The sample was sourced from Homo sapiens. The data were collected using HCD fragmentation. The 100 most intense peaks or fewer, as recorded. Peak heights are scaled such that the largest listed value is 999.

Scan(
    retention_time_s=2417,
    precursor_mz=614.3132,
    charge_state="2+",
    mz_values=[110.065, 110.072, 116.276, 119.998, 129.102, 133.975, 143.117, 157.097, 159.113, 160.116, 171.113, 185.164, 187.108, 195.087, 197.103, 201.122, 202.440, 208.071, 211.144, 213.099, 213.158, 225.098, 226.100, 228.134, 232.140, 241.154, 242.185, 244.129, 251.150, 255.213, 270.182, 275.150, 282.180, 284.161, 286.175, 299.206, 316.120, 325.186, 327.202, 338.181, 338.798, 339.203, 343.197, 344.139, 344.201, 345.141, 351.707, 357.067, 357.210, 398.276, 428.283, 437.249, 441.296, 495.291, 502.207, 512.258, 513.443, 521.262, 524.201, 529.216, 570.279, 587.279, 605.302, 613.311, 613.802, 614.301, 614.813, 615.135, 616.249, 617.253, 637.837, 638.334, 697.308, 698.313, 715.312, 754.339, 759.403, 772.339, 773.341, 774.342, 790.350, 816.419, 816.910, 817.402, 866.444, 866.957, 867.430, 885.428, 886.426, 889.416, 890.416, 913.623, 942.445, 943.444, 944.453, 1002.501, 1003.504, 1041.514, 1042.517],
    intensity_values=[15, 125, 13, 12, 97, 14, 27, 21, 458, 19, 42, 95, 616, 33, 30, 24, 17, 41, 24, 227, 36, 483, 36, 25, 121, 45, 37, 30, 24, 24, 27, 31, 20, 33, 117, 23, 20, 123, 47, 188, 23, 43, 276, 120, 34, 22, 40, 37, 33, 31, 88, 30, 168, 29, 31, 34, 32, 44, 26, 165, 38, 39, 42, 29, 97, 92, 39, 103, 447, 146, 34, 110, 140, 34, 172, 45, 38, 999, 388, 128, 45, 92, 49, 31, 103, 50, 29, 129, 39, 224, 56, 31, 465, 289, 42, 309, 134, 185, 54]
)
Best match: SVVGIGVSGQMHG
Certainty: secure, 99%
Elemental formula: C51H86N16O17S | Theoretical neutral mass: 1226.6078 Da | Error: +3.3 ppm | Explained intensity: 64% | Protein match: Sedoheptulokinase (SHPK, Q9UHJ6) | Residues: 83-95
Explained peaks:
| m/z | ion |
|---|---|
| 110.072 | imm H |
| 129.102 | int(VG-CO) |
| 143.117 | int(GI-CO) |
| 157.097 | int(VG) |
| 159.113 | a2 |
| 160.116 | a2 isotope |
| 171.113 | int(GI) |
| 187.108 | b2 |
| 195.087 | y2-H2O |
| 213.099 | y2 |
| 228.134 | int(GIG) |
| 244.129 | int(GVS) |
| 270.182 | int(VGI) |
| 286.175 | b3 |
| 325.186 | b4-H2O |
| 327.202 | int(VGIG) |
| 343.197 | b4 |
| 344.139 | y3 |
| 344.201 | b4 isotope |
| 345.141 | y3 isotope |
| 357.210 | int(IGVS) |
| 495.291 | b6-H2O |
| 512.258 | y11-H2O 2+ |
| 521.262 | y11 2+ |
| 529.216 | y5 |
| 605.302 | precursor-H2O 2+ |
| 616.249 | y6 |
| 617.253 | y6 isotope |
| 697.308 | y7-H2O |
| 698.313 | y7-H2O isotope |
| 715.312 | y7 |
| 754.339 | y8-H2O |
| 772.339 | y8 |
| 773.341 | y8 isotope |
| 774.342 | y8 2nd isotope |
| 885.428 | y9 |
| 886.426 | y9 isotope |
| 942.445 | y10 |
| 943.444 | y10 isotope |
| 944.453 | y10 2nd isotope |
| 1041.514 | y11 |
| 1042.517 | y11 isotope |